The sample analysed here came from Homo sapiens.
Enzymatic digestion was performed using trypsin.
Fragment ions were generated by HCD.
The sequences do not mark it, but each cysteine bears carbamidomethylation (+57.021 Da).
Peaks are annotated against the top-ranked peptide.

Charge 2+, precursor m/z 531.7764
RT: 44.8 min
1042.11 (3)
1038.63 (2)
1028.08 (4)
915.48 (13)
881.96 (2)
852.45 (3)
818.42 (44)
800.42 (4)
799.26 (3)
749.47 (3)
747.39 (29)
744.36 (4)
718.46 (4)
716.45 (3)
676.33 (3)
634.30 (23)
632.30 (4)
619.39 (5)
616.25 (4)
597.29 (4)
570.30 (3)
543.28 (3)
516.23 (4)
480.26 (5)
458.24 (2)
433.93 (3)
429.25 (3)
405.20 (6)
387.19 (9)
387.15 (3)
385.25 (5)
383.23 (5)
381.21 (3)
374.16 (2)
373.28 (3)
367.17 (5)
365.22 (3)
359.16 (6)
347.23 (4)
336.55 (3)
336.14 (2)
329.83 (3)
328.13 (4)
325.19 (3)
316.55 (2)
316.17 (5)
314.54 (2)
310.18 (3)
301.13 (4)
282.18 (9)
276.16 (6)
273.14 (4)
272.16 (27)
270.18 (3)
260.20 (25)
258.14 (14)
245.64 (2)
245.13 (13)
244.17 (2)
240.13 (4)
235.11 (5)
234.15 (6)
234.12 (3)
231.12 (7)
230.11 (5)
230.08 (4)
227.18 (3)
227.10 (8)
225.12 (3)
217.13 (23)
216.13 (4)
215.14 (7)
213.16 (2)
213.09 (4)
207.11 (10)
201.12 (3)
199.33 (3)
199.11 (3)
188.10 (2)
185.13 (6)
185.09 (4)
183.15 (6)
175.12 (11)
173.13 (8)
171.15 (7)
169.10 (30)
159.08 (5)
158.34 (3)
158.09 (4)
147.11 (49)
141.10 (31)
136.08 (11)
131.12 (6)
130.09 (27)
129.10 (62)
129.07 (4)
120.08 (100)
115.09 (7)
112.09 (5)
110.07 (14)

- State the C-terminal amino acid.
  Lysine (K).

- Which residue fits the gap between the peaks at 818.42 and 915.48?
  The gap amounts to 97.06; the matching residue is proline (P) at residue mass 97.05.

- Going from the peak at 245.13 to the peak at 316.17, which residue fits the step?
  Here the gap is 71.04, a match for alanine (A) with its residue mass of 71.04.

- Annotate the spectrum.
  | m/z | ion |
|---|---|
| 147.11 | y(1) +K |
| 276.16 | y(2) +Q(deam) |
| 405.20 | y(3) +E |
| 634.30 | y(5) +TQ |
| 747.39 | y(6) +L |
| 818.42 | y(7) +A |
| 915.48 | y(8) +P |
| 458.24 | y(8)^2+ |
| 245.13 | b(2) +FP |
| 316.17 | b(3) +A |
| 429.25 | b(4) +L |
| 129.10 | y(1)-18 |
| 130.09 | y(1)-17 |
| 258.14 | y(2)-18 |
| 387.19 | y(3)-18 |
| 516.23 | y(4)-17 |
| 800.42 | y(7)-18 |
| 217.13 | a(2) |
| 141.10 | int PA-28 |
| 169.10 | int PA |
| 185.13 | int AL |
| 215.14 | int LT |
| 230.11 | int TQ |
| 282.18 | int PAL |
| 359.16 | int TQE |
| 383.23 | int PALT |
| 387.15 | int QEQ(deam) |
| 120.08 | immonium F |

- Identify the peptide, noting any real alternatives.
  FPALTQEQ(deam)K 99%

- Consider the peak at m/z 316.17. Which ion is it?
  It is b(3) at m/z 316.17: the first 3 residues (FPA), charge 1+.

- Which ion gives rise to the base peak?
  m/z 120.08 = immonium F; the immonium ion of phenylalanine.

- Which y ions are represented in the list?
  y1, y2, y3, y5, y6, y7 and y8.

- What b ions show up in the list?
  b2, b3 and b4.